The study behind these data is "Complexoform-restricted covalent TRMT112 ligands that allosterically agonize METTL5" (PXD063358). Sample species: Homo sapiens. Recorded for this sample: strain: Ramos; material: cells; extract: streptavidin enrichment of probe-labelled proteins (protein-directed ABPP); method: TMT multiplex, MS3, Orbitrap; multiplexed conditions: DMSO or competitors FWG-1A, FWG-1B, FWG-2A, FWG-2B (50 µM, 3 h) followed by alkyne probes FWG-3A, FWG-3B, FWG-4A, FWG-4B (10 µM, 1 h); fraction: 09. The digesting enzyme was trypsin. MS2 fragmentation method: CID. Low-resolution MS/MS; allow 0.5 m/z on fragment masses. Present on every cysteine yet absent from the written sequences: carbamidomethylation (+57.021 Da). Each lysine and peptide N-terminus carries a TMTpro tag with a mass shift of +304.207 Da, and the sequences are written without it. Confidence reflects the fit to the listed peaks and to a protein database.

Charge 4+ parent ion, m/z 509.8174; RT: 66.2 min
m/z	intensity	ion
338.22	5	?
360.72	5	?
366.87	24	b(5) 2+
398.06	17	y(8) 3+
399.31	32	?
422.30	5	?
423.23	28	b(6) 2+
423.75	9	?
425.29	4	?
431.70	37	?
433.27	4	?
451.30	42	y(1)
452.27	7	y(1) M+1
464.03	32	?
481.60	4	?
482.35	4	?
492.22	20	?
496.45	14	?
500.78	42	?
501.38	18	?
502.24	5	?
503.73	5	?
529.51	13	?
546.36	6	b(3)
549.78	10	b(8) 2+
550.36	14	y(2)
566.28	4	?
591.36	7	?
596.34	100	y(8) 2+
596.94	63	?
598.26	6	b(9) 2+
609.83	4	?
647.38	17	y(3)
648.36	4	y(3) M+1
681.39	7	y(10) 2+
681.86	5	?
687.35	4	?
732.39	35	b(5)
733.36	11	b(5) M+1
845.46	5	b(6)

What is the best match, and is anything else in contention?
GALEGLPRPPPPVK
ID confidence: 99%

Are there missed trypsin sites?
Missed cleavages: none.

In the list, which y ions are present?
y1, y2, y3, y8 and y10.